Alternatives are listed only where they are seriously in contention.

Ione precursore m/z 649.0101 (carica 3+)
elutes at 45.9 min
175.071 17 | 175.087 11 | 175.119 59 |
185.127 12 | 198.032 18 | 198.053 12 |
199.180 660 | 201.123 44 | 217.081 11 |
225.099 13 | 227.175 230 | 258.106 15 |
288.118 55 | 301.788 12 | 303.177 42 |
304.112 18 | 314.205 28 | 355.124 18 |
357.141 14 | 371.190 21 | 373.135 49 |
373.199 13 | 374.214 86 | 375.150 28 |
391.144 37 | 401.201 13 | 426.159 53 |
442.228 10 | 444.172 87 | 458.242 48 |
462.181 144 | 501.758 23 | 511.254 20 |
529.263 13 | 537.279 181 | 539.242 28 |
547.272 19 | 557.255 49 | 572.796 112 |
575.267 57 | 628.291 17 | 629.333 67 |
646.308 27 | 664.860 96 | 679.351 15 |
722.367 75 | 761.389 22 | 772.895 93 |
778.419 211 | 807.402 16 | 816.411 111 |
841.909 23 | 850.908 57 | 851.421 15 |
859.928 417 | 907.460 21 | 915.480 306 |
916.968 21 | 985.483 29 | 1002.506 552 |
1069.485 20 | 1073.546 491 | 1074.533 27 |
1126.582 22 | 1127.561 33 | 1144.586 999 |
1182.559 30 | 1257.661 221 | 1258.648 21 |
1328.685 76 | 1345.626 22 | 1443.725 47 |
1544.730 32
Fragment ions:
mz,ion
175.071,internal SS
175.119,y1
185.127,internal AI
199.180,a2
201.123,internal LS
217.081,internal TD
225.099,internal SH
227.175,b2
288.118,internal TDA
303.177,y2
304.112,internal STD
314.205,b3
371.190,internal DAIA
374.214,y3
375.150,internal STDA
391.144,internal SSTD
401.201,internal TDAI
458.242,y7 2+
501.758,y8 2+
537.279,y4
572.796,y10 2+
629.333,y11 2+
664.860,y12 2+
722.367,y13 2+
761.389,y6-NH3
772.895,y14 2+
778.419,y6
807.402,y15-H2O 2+
816.411,y15 2+
850.908,y16-H2O 2+
851.421,y16-NH3 2+
859.928,y16 2+
907.460,y17-H2O 2+
915.480,y7
985.483,y8-NH3
1002.506,y8
1073.546,y9
1126.582,y10-H2O
1127.561,y10-NH3
1144.586,y10
1257.661,y11
1328.685,y12
1443.725,y13
ID: ILSSTDAIAASHQLYAQR, 99%
Theoretical neutral mass: 1944.0065 Da | Precursor mass error: +1.0 ppm | Bond coverage: 15 of 17 | Organism: Sordaria macrospora

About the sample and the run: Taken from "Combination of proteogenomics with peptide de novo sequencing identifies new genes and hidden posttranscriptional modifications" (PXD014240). The biological material was derived from Sordaria macrospora. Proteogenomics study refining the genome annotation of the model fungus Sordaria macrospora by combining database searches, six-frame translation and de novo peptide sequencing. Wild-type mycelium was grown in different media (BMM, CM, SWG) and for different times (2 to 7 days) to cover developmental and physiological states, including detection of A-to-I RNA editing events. Experimental condition: strain: R19027 (wild type); genotype: wild type; genome: PRJNA391581; material: mycelium; time: 7 days; medium: BMM liquid medium; method: trypsin digestion, pH 8. Proteolysis: trypsin.